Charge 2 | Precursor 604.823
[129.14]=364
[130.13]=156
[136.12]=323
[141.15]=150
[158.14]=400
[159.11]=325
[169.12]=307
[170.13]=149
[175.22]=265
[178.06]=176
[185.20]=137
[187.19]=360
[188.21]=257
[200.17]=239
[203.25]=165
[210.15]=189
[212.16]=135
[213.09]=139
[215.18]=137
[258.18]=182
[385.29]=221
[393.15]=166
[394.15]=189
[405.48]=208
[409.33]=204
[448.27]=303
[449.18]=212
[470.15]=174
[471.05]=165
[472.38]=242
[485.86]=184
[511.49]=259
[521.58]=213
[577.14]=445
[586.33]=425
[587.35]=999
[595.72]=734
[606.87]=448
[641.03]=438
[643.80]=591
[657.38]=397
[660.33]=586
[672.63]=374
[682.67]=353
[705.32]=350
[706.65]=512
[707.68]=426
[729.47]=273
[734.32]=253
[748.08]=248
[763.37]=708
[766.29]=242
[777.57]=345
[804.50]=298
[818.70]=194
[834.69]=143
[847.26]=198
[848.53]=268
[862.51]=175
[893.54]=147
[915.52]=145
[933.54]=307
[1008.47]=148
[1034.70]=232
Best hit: KFARSDELSR - 99%
PTMs: none | Chemical formula: C51H85N17O17 | Bonds covered: 5 of 9 | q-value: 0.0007 | From protein: Krueppel-like factor 11 (KLF11, O14901) | Taxon: Homo sapiens | Neutral mass: 1207.631 Da
Fragment ions: 595.72 is precursor-H2O^2, 706.65 is y6, 705.32 is b6, 933.54 is y8, 175.22 is y1, 1034.70 is b9, 258.18 is b2-H2O, 862.51 is y7, 915.52 is y8-H2O

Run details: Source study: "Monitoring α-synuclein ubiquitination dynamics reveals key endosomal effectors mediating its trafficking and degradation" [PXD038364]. Organism(s): Homo sapiens. Sample conditions: method: HCD, ion trap MS2, MaxQuant peak list partition of pooled runs; content: spectra pooled from all runs. The digest was prepared with trypsin. MS2 resolution: low (0.5 m/z tolerance).